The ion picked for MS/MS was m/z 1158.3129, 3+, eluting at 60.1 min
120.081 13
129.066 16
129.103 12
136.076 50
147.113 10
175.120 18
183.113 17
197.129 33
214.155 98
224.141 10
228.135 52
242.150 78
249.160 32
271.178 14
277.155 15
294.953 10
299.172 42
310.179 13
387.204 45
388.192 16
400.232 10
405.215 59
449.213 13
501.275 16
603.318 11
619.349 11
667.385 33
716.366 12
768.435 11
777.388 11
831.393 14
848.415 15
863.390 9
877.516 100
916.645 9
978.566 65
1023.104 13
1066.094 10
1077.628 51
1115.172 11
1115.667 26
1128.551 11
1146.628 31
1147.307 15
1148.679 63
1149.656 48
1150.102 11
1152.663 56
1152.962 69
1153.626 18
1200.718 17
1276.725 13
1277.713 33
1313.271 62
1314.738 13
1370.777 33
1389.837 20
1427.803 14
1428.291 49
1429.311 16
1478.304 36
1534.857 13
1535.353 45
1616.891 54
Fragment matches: 120.081 (imm F), 129.103 (y1-H2O), 136.076 (imm Y), 147.113 (y1), 214.155 (a2), 224.141 (b2-H2O), 228.135 (internal LN), 242.150 (b2), 249.160 (internal IY-CO), 277.155 (internal IY), 299.172 (internal QAV), 387.204 (b3-H2O), 388.192 (b3-NH3), 405.215 (b3), 501.275 (b4-NH3), 603.318 (internal PITSFG), 619.349 (b5), 667.385 (y6), 716.366 (b6-H2O), 831.393 (b7-NH3), 848.415 (b7), 877.516 (y8), 978.566 (y9), 1023.104 (y19 2+), 1077.628 (y10), 1115.172 (y21 2+), 1115.667 (y21 2+ isotope), 1148.679 (y11), 1276.725 (y12), 1313.271 (y25 2+), 1389.837 (y13), 1427.803 (y27 2+), 1478.304 (y28 2+), 1534.857 (y29 2+), 1535.353 (y29 2+ isotope)
First choice: QIYLTDNPEAVAIKLNQTALQAVTPITSFGKK (fairly confident, 90%)
Theoretical neutral mass: 3471.8977 Da | Explained intensity: 64% | Source protein: DCC-interacting protein 13-beta (APPL2, Q8NEU8) | Organism: Homo sapiens | Precursor neutral mass: 3471.917 Da

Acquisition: Taxonomy: Homo sapiens. For digestion, trypsin was used. Fragmented using HCD.